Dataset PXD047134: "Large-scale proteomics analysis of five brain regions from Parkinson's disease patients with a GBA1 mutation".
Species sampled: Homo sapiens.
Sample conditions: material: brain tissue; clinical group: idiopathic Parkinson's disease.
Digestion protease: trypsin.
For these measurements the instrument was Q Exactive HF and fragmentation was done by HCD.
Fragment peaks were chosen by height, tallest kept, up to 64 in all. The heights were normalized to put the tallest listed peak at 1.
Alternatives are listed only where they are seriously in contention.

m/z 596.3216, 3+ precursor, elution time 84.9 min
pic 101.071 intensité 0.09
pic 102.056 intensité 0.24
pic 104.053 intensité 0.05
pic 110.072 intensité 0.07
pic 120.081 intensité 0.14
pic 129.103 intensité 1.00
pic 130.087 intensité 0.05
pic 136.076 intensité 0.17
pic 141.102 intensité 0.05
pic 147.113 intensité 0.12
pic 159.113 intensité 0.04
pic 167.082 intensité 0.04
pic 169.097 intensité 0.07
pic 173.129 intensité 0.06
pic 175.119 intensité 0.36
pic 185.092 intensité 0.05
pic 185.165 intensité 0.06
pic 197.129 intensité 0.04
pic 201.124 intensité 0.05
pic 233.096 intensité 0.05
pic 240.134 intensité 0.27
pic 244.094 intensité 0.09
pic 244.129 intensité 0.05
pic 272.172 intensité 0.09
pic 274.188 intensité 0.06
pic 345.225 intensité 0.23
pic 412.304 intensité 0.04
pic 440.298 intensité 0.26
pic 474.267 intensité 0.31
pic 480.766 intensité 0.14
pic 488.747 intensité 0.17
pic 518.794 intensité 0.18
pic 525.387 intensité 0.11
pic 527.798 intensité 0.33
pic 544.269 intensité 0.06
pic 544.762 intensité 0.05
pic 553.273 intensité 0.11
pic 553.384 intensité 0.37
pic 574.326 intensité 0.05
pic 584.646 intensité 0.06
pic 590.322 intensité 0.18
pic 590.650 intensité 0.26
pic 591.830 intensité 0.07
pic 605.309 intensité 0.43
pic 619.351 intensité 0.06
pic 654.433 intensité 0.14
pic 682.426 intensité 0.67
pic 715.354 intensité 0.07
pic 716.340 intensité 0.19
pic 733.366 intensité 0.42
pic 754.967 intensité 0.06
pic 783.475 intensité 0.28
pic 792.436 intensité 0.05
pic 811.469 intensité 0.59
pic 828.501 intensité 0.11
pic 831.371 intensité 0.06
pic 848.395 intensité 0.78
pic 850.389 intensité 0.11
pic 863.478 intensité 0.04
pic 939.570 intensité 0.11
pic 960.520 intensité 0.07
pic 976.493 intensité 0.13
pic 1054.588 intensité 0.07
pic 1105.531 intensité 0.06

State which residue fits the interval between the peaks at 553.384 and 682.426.
Observed 129.042, residue mass 129.043, matched to glutamate (E).

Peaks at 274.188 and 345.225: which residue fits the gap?
Taking the difference yields 71.037, in agreement with alanine (A), residue mass 71.037.

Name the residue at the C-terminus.
Arginine (R).

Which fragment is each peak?
175.119 is y1; 274.188 is y2; 345.225 is y3; 474.267 is y4; 605.309 is y5; 733.366 is y6; 848.395 is y7; 976.493 is y8; 488.747 is y8++; 1105.531 is y9; 553.273 is y9++; 440.298 is b4; 553.384 is b5; 682.426 is b6; 811.469 is b7; 939.570 is b8; 1054.588 is b9; 527.798 is b9++; 591.830 is b10++; 715.354 is y6-H2O; 716.340 is y6-NH3; 831.371 is y7-NH3; 544.269 is y9-H2O++; 544.762 is y9-NH3++; 518.794 is b9-H2O++; 412.304 is a4; 525.387 is a5; 654.433 is a6; 783.475 is a7; 590.322 is p-H2O+++; 590.650 is p-NH3+++; 244.094 is internal DQ; 244.129 is internal KD; 101.071 is Imm-Q; 102.056 is Imm-E; 104.053 is Imm-M

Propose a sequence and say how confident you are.
RLGLLEEKDQMEAVR
Confidence in the match: 99%

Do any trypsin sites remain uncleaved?
Missed cleavage count: 2; located after R1 and K8.

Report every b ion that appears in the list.
b4, b5, b6, b7, b8, b9 and b10.

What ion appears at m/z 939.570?
Ion: b8. m/z: 939.570. Corresponds to the first 8 residues (RLGLLEEK), charge 1+.

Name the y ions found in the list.
y1, y2, y3, y4, y5, y6, y7, y8 and y9.